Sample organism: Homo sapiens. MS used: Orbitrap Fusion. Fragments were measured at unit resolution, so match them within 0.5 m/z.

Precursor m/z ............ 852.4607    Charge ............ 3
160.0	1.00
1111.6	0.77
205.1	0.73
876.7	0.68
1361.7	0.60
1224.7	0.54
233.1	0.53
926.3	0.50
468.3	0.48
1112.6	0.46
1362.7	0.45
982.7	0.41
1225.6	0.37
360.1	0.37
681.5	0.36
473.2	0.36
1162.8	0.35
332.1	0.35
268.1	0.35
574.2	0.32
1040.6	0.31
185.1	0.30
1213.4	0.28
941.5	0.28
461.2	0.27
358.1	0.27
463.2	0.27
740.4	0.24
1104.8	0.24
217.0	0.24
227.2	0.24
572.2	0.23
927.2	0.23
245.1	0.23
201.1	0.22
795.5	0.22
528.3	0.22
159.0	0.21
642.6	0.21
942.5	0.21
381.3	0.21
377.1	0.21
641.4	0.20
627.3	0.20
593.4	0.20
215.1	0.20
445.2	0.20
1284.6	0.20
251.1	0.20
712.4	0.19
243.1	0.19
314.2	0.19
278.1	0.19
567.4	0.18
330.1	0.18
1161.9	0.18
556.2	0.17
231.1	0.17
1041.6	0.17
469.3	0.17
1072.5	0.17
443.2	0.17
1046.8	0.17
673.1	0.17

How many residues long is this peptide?
22 residues.

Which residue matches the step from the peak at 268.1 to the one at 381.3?
The difference is 113.2, which corresponds to leucine or isoleucine (L/I), residue mass 113.1.

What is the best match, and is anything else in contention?
MTDDELVYNIHLAVNFLVSLLK[Label:13C(6)15N(2)]
Match confidence: high

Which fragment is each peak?
1111.6 [y10] | 205.1 [a2] | 876.7 [y15²⁺] | 1361.7 [y12] | 1224.7 [y11] | 233.1 [b2] | 926.3 [y16²⁺] | 468.3 [y4] | 1112.6 [y10 isotope] | 1362.7 [y12 isotope] | 982.7 [y17²⁺] | 1225.6 [y11 isotope] | 681.5 [y12²⁺] | 268.1 [y2] | 1040.6 [y9] | 941.5 [y8] | 463.2 [b4] | 1104.8 [y19²⁺] | 942.5 [y8 isotope] | 381.3 [y3] | 215.1 [b2-H2O] | 251.1 [y2-NH3] | 567.4 [y5] | 330.1 [b3-H2O] | 1161.9 [y20²⁺] | 556.2 [y10²⁺] | 1041.6 [y9 isotope] | 469.3 [y4 isotope]

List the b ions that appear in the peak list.
b2 and b4.

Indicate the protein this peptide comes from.
Large ribosomal subunit protein uL1 (RPL10A, P62906), residues 174 to 195.

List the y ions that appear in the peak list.
y2, y3, y4, y5, y8, y9, y10, y11, y12, y15, y16, y17, y19 and y20.

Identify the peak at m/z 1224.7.
m/z 1224.7 = y11; the last 11 residues (LAVNFLVSLLK), charge 1+.